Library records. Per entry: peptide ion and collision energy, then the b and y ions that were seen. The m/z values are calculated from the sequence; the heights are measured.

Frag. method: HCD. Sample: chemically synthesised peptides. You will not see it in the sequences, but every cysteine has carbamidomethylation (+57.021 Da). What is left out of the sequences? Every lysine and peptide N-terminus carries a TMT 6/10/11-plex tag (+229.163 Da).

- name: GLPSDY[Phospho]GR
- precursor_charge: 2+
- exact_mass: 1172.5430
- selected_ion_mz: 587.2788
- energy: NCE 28
|m/z|Abundance|Ion|
|---:|---:|---:|
|175.119|17.0|y1|
|287.192|11.0|b1|
|400.276|83.0|b2|
|475.170|100.0|y3|
|584.361|5.0|b4|
|699.387|85.0|b5|
|774.282|67.0|y6|
|887.366|6.0|y7|
|942.417|7.0|b6|
|999.439|10.0|b7|
END

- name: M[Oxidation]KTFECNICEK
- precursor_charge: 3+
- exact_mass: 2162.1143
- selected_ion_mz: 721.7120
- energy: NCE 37
|m/z|Abundance|Ion|
|---:|---:|---:|
|333.178|7.0|y3^2|
|367.735|2.0|b2^2|
|376.276|42.0|y1|
|377.206|3.0|b1|
|389.720|2.0|y4^2|
|418.259|3.0|b3^2|
|491.793|4.0|b4^2|
|505.318|35.0|y2|
|556.315|8.0|b5^2|
|636.330|10.0|b6^2|
|665.349|100.0|y3|
|693.352|25.0|b7^2|
|734.464|1.0|b2|
|749.894|6.0|b8^2|
|778.433|27.0|y4|
|829.909|2.0|b9^2|
|835.511|1.0|b3|
|892.476|23.0|y5|
|893.965|20.0|y10^2|
|1052.507|21.0|y6|
|1181.549|10.0|y7|
|1328.618|10.0|y8|
|1385.696|2.0|b7|
|1429.665|5.0|y9|
|1786.923|4.0|y10|
END

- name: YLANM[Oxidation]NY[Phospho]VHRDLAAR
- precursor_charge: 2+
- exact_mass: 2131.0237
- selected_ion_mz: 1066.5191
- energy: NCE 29
|m/z|Abundance|Ion|
|---:|---:|---:|
|175.119|38.0|y1|
|246.156|14.0|y2|
|317.193|15.0|y3|
|393.234|35.0|b1|
|430.277|100.0|y4|
|506.318|31.0|b2|
|545.304|24.0|y5|
|577.355|21.0|b3|
|691.398|17.0|b4|
|701.405|7.0|y6|
|813.864|3.0|y13^2|
|838.433|14.0|b5|
|870.406|11.0|y14^2|
|937.533|5.0|y8|
|943.945|2.0|b13^2|
|952.476|4.0|b6|
|979.463|7.0|b14^2|
|1294.605|3.0|y10|
|1702.761|3.0|b11|
END

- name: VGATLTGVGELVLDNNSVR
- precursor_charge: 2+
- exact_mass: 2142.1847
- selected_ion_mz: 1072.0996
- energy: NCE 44
|m/z|Abundance|Ion|
|---:|---:|---:|
|175.119|55.0|y1|
|274.187|14.0|y2|
|329.239|43.0|b1|
|361.219|12.0|y3|
|386.260|56.0|b2|
|457.297|53.0|b3|
|475.262|9.0|y4|
|558.345|54.0|b4|
|589.305|100.0|y5|
|671.429|29.0|b5|
|704.332|7.0|y6|
|772.477|21.0|b6|
|817.416|7.0|y7|
|829.498|35.0|b7|
|916.485|6.0|y8|
|928.567|11.0|b8|
|985.588|11.0|b9|
|1029.569|14.0|y9|
|1114.631|25.0|b10|
|1158.611|3.0|y10|
|1215.633|7.0|y11|
|1227.715|4.0|b11|
|1371.723|10.0|y13|
|1472.770|6.0|y14|
END

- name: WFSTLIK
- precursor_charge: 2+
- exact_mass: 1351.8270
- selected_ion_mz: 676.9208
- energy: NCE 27
|m/z|Abundance|Ion|
|---:|---:|---:|
|376.276|75.0|y1|
|416.250|100.0|b1|
|489.360|42.0|y2|
|563.318|54.0|b2|
|602.444|22.0|y3|
|650.350|28.0|b3|
|703.492|28.0|y4|
|751.398|20.0|b4|
|790.524|49.0|y5|
|864.482|35.0|b5|
|937.592|70.0|y6|
|977.566|39.0|b6|
END

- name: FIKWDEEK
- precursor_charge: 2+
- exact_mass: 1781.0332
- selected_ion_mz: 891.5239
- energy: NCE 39
|m/z|Abundance|Ion|
|---:|---:|---:|
|376.276|73.0|y1|
|377.239|100.0|b1|
|490.323|44.0|b2|
|505.318|34.0|y2|
|517.334|1.0|b4^2|
|574.847|20.0|b5^2|
|634.361|62.0|y3|
|639.368|4.0|b6^2|
|646.866|9.0|y6^2|
|703.408|11.0|y7^2|
|749.388|23.0|y4|
|847.581|43.0|b3|
|935.467|28.0|y5|
|1033.660|8.0|b4|
|1148.687|38.0|b5|
|1277.729|8.0|b6|
|1292.725|10.0|y6|
|1405.809|6.0|y7|
|1406.772|8.0|b7|
END

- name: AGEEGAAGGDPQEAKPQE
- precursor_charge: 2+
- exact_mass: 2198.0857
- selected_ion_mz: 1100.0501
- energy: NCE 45
|m/z|Abundance|Ion|
|---:|---:|---:|
|276.119|7.0|y2|
|301.207|74.0|b1|
|358.229|49.0|b2|
|373.172|22.0|y3|
|487.271|100.0|b3|
|616.314|79.0|b4|
|673.335|89.0|b5|
|730.430|21.0|y4|
|744.373|83.0|b6|
|801.467|10.0|y5|
|815.410|37.0|b7|
|872.431|20.0|b8|
|929.453|18.0|b9|
|1044.479|89.0|b10|
|1155.621|5.0|y8|
|1269.591|4.0|b12|
|1398.633|5.0|b13|
END

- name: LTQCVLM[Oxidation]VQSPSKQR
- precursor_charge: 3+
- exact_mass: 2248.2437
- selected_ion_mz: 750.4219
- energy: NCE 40
|m/z|Abundance|Ion|
|---:|---:|---:|
|175.119|40.0|y1|
|303.178|7.0|y2|
|330.721|4.0|y3^2|
|343.254|53.0|b1|
|374.237|1.0|y4^2|
|422.764|30.0|y5^2|
|444.302|35.0|b2|
|466.280|14.0|y6^2|
|530.309|11.0|y7^2|
|572.361|65.0|b3|
|579.843|13.0|y8^2|
|653.361|2.0|y9^2|
|709.903|1.0|y10^2|
|732.391|100.0|b4|
|747.467|5.0|y4|
|759.437|3.0|y11^2|
|831.460|89.0|b5|
|844.520|51.0|y5|
|931.552|48.0|y6|
|944.544|50.0|b6|
|1059.611|40.0|y7|
|1091.579|6.0|b7|
|1158.679|29.0|y8|
|1305.715|2.0|y9|
END

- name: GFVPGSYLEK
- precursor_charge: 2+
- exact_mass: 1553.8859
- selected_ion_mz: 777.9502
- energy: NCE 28
|m/z|Abundance|Ion|
|---:|---:|---:|
|287.192|6.8|b1|
|376.276|24.3|y1|
|434.260|36.5|b2|
|511.790|6.8|y7^2|
|533.328|100.0|b3|
|561.324|4.1|y8^2|
|618.402|6.8|y3|
|687.403|4.1|b5|
|774.435|4.1|b6|
|781.466|4.1|y4|
|868.498|5.4|y5|
|925.519|5.4|y6|
|937.498|2.7|b7|
|1022.572|93.3|y7|
|1050.582|4.1|b8|
|1121.640|8.1|y8|
|1179.625|6.8|b9|
END

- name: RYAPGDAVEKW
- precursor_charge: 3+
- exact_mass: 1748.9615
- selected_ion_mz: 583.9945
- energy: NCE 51
|m/z|Abundance|Ion|
|---:|---:|---:|
|193.639|39.0|b1^2|
|205.097|7.0|y1|
|275.171|5.0|b2^2|
|310.690|6.0|b3^2|
|359.216|7.0|b4^2|
|386.271|47.0|b1|
|387.727|7.0|b5^2|
|445.240|100.0|b6^2|
|480.759|4.0|b7^2|
|549.335|11.0|b2|
|562.355|23.0|y2|
|620.372|12.0|b3|
|691.398|12.0|y3|
|774.446|15.0|b5|
|790.466|5.0|y4|
|889.473|76.0|b6|
|960.510|7.0|b7|
END

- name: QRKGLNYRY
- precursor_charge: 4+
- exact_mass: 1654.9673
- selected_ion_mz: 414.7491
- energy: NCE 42
|m/z|Abundance|Ion|
|---:|---:|---:|
|182.081|29.5|y1|
|257.669|12.8|b2^2|
|310.208|10.3|b4^3|
|338.182|79.5|y2|
|347.903|5.1|b5^3|
|358.229|100.0|b1|
|385.917|44.9|b6^3|
|440.271|29.5|b7^3|
|464.808|7.7|b4^2|
|492.305|11.5|b8^3|
|501.246|42.3|y3|
|514.330|41.0|b2|
|521.350|7.7|b5^2|
|571.830|14.1|y7^2|
|578.372|20.5|b6^2|
|615.289|87.2|y4|
|728.373|16.7|y5|
|785.394|47.4|y6|
END

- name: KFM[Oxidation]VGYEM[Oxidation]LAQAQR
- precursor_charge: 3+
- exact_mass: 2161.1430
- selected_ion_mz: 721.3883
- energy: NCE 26
|m/z|Abundance|Ion|
|---:|---:|---:|
|294.218|18.2|b1^2|
|303.178|18.2|y2|
|367.752|27.3|b2^2|
|374.215|27.3|y3|
|441.270|72.7|b3^2|
|490.804|81.8|b4^2|
|502.273|36.4|y4|
|519.315|54.5|b5^2|
|573.310|63.6|y5|
|587.428|9.1|b1|
|600.846|81.8|b6^2|
|665.367|100.0|b7^2|
|686.394|63.6|y6|
|738.885|54.5|b8^2|
|795.427|45.5|b9^2|
|830.946|63.6|b10^2|
|833.430|27.3|y7|
|894.975|36.4|b11^2|
|962.472|45.5|y8|
|994.523|18.2|b13^2|
|1125.536|18.2|y9|
|1182.557|45.5|y10|
|1281.626|18.2|y11|
END